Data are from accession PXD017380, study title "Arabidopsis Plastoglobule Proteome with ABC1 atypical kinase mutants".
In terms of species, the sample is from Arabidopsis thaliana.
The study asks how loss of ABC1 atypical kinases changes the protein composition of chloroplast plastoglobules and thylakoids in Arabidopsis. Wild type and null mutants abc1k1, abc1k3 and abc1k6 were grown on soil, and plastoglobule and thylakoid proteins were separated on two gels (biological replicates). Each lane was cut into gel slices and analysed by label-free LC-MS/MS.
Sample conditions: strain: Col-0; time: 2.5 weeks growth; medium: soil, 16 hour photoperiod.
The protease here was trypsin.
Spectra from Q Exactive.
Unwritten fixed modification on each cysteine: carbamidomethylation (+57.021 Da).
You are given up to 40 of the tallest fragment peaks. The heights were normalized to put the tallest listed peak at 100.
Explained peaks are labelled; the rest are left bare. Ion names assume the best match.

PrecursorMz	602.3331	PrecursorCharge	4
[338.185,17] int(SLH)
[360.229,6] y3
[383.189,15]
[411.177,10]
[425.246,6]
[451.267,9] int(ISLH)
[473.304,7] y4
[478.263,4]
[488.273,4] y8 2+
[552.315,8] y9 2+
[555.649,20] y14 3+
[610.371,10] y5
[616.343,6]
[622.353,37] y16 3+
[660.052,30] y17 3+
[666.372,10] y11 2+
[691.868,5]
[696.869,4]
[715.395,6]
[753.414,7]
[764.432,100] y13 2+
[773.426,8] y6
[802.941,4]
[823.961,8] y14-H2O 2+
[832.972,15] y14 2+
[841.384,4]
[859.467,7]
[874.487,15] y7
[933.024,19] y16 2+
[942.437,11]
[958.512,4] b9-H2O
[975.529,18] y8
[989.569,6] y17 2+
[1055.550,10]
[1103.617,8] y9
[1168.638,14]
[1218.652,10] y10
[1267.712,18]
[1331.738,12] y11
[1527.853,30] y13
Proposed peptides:
1. EADLISLHPVLDKTTYHLVNK 0.99
Mass error: +3.3 ppm
Intensity explained: 76%
Bonds covered: 13 of 20
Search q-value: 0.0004
Precursor neutral mass: 2405.303 Da